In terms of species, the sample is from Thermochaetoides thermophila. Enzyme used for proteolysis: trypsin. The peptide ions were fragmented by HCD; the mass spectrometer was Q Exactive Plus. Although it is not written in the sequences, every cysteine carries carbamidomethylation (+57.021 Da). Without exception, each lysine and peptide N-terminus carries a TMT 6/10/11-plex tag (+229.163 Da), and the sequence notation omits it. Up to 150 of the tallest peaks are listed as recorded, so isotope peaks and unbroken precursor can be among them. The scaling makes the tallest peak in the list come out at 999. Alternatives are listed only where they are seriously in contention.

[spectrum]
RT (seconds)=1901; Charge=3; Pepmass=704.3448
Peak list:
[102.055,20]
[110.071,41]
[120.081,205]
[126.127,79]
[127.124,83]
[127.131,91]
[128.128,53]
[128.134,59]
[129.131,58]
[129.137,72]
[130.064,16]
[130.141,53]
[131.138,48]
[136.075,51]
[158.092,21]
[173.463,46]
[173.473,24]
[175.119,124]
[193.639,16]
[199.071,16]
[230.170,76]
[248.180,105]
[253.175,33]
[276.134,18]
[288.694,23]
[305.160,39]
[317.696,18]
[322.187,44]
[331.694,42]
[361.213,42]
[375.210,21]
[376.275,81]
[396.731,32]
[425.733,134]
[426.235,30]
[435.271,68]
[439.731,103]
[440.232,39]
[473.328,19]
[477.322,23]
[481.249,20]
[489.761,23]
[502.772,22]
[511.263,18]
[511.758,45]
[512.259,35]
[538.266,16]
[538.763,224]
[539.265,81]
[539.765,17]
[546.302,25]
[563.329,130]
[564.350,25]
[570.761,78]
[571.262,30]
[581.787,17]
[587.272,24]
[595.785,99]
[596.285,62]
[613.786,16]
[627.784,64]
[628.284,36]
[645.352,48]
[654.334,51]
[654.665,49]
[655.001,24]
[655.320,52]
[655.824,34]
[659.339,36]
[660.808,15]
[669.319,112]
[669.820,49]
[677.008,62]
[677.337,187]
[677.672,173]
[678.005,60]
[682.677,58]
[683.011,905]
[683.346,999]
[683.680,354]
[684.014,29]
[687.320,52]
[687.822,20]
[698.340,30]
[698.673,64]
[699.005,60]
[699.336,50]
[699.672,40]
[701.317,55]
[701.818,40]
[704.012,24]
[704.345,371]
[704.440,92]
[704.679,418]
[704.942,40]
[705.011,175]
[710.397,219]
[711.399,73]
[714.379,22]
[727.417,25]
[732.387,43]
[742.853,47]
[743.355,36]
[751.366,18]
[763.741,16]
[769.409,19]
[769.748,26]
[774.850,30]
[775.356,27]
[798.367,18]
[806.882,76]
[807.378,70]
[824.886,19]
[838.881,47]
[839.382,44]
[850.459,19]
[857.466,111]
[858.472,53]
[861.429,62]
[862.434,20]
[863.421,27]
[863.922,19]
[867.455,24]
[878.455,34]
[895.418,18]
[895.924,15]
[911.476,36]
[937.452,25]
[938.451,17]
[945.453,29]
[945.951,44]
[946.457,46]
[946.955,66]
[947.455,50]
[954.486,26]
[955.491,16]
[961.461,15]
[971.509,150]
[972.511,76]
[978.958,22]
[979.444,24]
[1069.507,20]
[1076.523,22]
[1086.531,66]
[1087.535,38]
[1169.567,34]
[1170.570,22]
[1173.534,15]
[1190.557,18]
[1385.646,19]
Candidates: {"RFESEM(ox)DNFFQLFR": "high, 99%"}
Molecular formula: C93[13C]4H140N23[15N]O27S
Calculated monoisotopic mass: 2110.0145 Da
Bond coverage: 12 of 13
Protein match: UTP--glucose-1-phosphate uridylyltransferase (CTHT_0053750, G0SBJ0)
Protein positions: 148-161
Taxon: Chaetomium thermophilum
Annotated peaks: 683.35 precursor-CH4SO+++ M+1, 683.01 precursor-CH4SO+++, 704.68 precursor+++ M+1, 704.35 precursor+++, 683.68 precursor-CH4SO+++ M+2, 710.40 y5+, 120.08 F immonium, 705.01 precursor+++ M+2, 971.51 y7+, 563.33 y4+, 175.12 y1+, 857.47 y6+, 439.73 b5++, 127.13 reporter ion, 127.12 reporter ion, 126.13 reporter ion, 570.76 b7++, 230.17 cleaved tag, 972.51 y7+ M+1, 711.40 y5+ M+1, 129.14 reporter ion, 435.27 y3+, 1086.53 y8+, 627.78 b8++, 698.67 precursor-NH3+++, 861.43 b5-NH3+, 699.01 precursor-NH3+++ M+1, 128.13 reporter ion, 129.13 reporter ion, 701.32 b9++, 858.47 y6+ M+1, 130.14 reporter ion, 128.13 reporter ion, 699.34 precursor-NH3+++ M+2, 131.14 reporter ion, 645.35 b3-NH3+, 838.88 b11++, 839.38 b11++ M+1, 322.19 y2+, 732.39 b4-NH3+, 331.69 b3++, 699.67 precursor-NH3+++ M+3, 701.82 b9++ M+1, 305.16 y2-NH3+, 440.23 b5++ M+1, 1087.54 y8+ M+1, 628.28 b8++ M+1, 1169.57 y9-CH4SO+, 878.46 b5+, 698.34 precursor-H2O+++, 571.26 b7++ M+1, 774.85 b10++, 684.01 precursor-CH4SO+++ M+3, 775.36 b10++ M+1, 954.49 y7-NH3+, 546.30 y4-NH3+, 1170.57 y9-CH4SO+ M+1, 1076.52 b7-CH4SO+, 375.21 b4++, 158.09 y1-NH3+, 1069.51 y8-NH3+, 862.43 b5-NH3+ M+1, 102.06 E immonium, 850.46 a5+, 1385.65 y11-CH4SO+, 1190.56 b8-CH4SO+, 895.42 b12++, 193.64 b1++, 955.49 y7-NH3+ M+1, 895.92 b12++ M+1